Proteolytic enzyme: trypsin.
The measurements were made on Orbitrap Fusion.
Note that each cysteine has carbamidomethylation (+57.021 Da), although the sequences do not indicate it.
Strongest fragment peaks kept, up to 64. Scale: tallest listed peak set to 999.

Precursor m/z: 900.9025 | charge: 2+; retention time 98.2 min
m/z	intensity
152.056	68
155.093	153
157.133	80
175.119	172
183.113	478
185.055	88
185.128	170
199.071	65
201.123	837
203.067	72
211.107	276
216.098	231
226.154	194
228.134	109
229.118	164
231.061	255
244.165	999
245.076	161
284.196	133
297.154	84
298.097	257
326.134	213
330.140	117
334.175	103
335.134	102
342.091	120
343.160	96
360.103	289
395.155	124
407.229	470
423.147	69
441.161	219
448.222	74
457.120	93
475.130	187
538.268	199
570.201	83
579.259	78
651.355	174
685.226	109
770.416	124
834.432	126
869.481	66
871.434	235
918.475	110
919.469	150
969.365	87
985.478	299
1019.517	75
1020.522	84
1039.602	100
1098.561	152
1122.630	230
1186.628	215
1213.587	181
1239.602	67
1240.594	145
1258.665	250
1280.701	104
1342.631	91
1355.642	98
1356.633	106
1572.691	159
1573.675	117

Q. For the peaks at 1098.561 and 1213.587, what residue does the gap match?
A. The interval measures 115.026 and matches aspartate (D), residue mass 115.027.

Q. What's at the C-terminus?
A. The residue is lysine (K).

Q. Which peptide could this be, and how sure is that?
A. EVDDEDLNGYLMYPK (99%)

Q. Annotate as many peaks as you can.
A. 244.165 y2, 201.123 a2, 407.229 y3, 985.478 y8, 360.103 internal-DDE, 211.107 b2-H2O, 231.061 internal-DD, 871.434 y7, 441.161 b4-H2O, 326.134 b3-H2O, 538.268 y4, 226.154 y2-H2O, 475.130 internal-DDED, 1213.587 y10, 651.355 y5, 229.118 b2, 245.076 internal-DE, 1572.691 y13, 1098.561 y9, 342.091 internal-DDE-H2O, 228.134 internal-LN, 685.226 b6-H2O, 334.175 internal-GYL, 335.134 internal-NGY, 343.160 internal-DLN, 1342.631 y11, 570.201 b5-H2O, 203.067 internal-DD-CO

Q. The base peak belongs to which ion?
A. The peak at m/z 244.165 comes from y2, that is, the last 2 residues (PK), charge 1+.

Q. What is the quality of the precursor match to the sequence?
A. The mass error is -1.1 ppm, as the calculated m/z is 900.9035.

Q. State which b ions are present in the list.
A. b2.

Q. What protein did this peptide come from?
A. Pyruvate carboxylase (pyc, Q5LU87, Ruegeria pomeroyi), residues 968 to 982.